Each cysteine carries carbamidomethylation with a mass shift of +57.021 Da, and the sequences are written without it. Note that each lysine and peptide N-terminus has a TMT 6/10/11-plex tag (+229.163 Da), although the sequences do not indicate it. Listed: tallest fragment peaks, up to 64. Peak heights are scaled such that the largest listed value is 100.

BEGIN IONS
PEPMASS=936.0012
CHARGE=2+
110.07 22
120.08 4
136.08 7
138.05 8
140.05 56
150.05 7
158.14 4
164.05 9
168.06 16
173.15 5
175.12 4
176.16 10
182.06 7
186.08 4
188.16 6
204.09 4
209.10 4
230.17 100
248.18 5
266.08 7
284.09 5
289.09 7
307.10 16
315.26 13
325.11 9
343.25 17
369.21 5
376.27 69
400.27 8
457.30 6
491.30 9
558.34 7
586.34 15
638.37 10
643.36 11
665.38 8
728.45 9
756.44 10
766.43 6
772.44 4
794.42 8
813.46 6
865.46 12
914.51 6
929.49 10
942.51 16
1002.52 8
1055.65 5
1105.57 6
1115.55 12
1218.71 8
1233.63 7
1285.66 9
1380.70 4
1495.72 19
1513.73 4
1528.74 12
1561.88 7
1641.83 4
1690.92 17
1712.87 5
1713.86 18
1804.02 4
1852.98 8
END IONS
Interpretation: LGGEGLGEYQFDK
Estimated confidence: secure, 99%
Modified residues: only the fixed ones
Elemental formula: C79[13C]8H133N17[15N]2O26
Theoretical neutral mass: 1869.9878 Da
Precursor mass error: +0.0 ppm
Cleavages seen: 12 of 12
Source protein: Ferritin (NEMVEDRAFT_v1g123261, A7SM22)
Residues: 146-158
Precursor neutral mass: 1869.988 Da
Stretches of unproven order: none
Peak assignments:
* 120.08 = immonium F
* 136.08 = immonium Y
* 230.17 = cleaved tag
* 315.26 = a1
* 343.25 = b1
* 376.27 = y1
* 400.27 = b2
* 457.30 = b3
* 491.30 = y2
* 558.34 = a4
* 586.34 = b4
* 638.37 = y3
* 643.36 = b5
* 728.45 = a6
* 756.44 = b6
* 766.43 = y4
* 813.46 = b7
* 914.51 = a8
* 929.49 = y5
* 942.51 = b8
* 1105.57 = b9
* 1115.55 = y7
* 1233.63 = b10
* 1285.66 = y9
* 1380.70 = b11
* 1495.72 = b12
* 1528.74 = y12

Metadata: Biological source: Nematostella vectensis. Experimental condition: material: decellularized mesoglea (extracellular matrix). Digestion enzyme: trypsin. Acquisition instrument: Q Exactive.